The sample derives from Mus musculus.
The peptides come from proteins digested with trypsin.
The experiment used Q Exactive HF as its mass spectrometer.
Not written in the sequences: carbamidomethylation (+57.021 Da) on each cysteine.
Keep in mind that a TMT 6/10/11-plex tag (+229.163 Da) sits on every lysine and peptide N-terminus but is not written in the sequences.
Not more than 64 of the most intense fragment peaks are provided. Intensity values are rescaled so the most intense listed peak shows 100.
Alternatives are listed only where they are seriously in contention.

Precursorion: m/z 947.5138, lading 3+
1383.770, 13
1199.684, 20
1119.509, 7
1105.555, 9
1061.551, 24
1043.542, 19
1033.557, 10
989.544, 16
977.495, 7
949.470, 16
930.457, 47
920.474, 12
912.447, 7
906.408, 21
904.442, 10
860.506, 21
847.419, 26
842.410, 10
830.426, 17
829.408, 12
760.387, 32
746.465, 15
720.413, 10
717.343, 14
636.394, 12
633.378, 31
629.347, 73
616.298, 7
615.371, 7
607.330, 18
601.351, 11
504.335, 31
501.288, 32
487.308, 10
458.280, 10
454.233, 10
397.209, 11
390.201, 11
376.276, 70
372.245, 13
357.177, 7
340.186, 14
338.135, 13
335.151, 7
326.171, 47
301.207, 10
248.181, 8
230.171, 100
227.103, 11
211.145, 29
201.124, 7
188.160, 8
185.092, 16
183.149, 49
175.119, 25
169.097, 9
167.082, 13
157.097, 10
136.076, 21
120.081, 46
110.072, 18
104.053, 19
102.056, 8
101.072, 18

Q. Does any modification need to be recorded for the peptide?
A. No, none to report.

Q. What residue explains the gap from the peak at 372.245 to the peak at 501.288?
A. Measured gap 129.043 versus residue mass 129.043: a match to glutamate (E).

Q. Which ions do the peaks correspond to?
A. 376.276 is y1 +K; 504.335 is y2 +Q; 633.378 is y3 +E; 746.465 is y4 +L; 860.506 is y5 +N; 989.544 is y6 +E; 1199.684 is y8 +PL; 1383.770 is y10 +PS; 301.207 is b1 +A; 372.245 is b2 +A; 501.288 is b3 +E; 629.347 is b4 +Q; 760.387 is b5 +M; 847.419 is b6 +S; 1061.551 is b8 +TL; 487.308 is y2-NH3; 615.371 is y3-H2O; 829.408 is b6-H2O; 930.457 is b7-H2O; 1043.542 is b8-H2O; 601.351 is a4; 1033.557 is a8; 157.097 is int(PS-CO); 167.082 is int(PS-H2O); 169.097 is int(AP); 183.149 is int(LP-CO); 185.092 is int(PS); 211.145 is int(LP); 326.171 is int(PID); 340.186 is int(PLE); 357.177 is int(LEN); 397.209 is int(PIDA); 454.233 is int(PLEN); 101.072 is immonium Q; 102.056 is immonium E; 104.053 is immonium M; 230.171 is cleaved tag

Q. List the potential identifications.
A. AAEQMSTLPIDAPSPLENLEQK
Estimated probability: 0.99

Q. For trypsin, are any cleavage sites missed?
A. No missed sites.

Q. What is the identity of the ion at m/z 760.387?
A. m/z 760.387 is b5: the first 5 residues (AAEQM), charge 1+.

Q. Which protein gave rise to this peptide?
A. Microtubule-associated protein 4 (Map4, P27546), residues 604 to 625.

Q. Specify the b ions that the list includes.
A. b1, b2, b3, b4, b5, b6 and b8.